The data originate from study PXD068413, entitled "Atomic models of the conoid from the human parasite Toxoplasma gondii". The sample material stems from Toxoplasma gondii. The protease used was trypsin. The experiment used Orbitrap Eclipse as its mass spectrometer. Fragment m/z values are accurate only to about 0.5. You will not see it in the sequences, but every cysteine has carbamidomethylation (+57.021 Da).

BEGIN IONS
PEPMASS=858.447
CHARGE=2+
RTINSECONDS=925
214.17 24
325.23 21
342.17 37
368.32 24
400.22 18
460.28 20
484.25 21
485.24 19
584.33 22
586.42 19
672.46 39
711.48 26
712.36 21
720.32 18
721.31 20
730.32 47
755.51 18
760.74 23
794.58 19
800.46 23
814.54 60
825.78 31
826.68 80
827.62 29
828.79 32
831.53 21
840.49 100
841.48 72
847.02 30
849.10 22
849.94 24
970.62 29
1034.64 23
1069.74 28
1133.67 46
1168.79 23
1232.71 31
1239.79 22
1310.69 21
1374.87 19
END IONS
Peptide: AAAQAAVVSM[+15.9949]KPNQASR [90%]
Modified residues: oxidation on M10; Molecular formula: C70H122N24O24S; Organism: Toxoplasma gondii; Precursor neutral mass: 1714.879 Da
What each peak is:
214.17,b3
325.23,b4-NH3
342.17,b4
484.25,b6
672.46,y6
800.46,y7
1034.64,y9
1133.67,y10
1232.71,y11
1374.87,y13